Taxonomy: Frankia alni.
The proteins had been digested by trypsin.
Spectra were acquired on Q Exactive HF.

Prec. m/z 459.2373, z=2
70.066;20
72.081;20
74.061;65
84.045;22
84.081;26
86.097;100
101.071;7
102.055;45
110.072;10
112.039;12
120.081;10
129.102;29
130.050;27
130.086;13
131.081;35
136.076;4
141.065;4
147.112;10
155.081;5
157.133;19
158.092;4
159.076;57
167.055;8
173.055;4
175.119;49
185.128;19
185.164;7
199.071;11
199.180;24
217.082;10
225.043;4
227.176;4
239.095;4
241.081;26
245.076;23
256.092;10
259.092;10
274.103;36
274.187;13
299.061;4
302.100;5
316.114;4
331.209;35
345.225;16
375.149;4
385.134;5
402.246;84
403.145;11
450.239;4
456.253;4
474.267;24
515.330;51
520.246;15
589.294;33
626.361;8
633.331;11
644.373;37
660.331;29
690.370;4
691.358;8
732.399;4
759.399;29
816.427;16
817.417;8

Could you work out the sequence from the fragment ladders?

The precursor sits at m/z 459.2373 with charge 2+, so the neutral mass is 916.460 Da.

The y ions, taken from the C-terminus, build up from water plus a proton (19.018):
y1 175.119: +156.101 = R
y2 274.187: +99.068 = V
y3 331.209: +57.022 = G
y4 402.246: +71.037 = A
y5 515.330: +113.084 = L/I
y6 644.373: +129.043 = E
y7 759.399: +115.026 = D
y8 816.427: +57.028 = G
Last y -> MH+ (whole peptide): 101.04 = T

b series, read from the N-terminus, beginning at a proton (1.007):
b2 159.076: +158.069 = a gap that could be A + S, or G + T
b3 274.103: +115.027 = D
b4 403.145: +129.042 = E

Matched peptide: TGDELAGVR. Calculated mass: 916.461 Da. Note that the steps do not separate L from I.

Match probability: 0.99
Matched peaks: 72.08 immonium V, 74.06 a(1), 84.05 immonium E-H2O, 86.10 immonium L/I, 102.06 immonium E, 131.08 a(2), 141.07 b(2)-H2O, 157.13 int LA-CO, 158.09 y(1)-NH3, 159.08 b(2), 173.06 int GD, 175.12 y(1), 185.13 int LA, 217.08 int DE-CO, 245.08 int DE, 256.09 b(3)-H2O, 274.10 b(3), 274.19 y(2), 302.10 int GDE, 331.21 y(3), 375.15 a(4), 385.13 b(4)-H2O, 402.25 y(4), 403.15 b(4), 515.33 y(5), 626.36 y(6)-H2O, 644.37 y(6), 759.40 y(7), 816.43 y(8)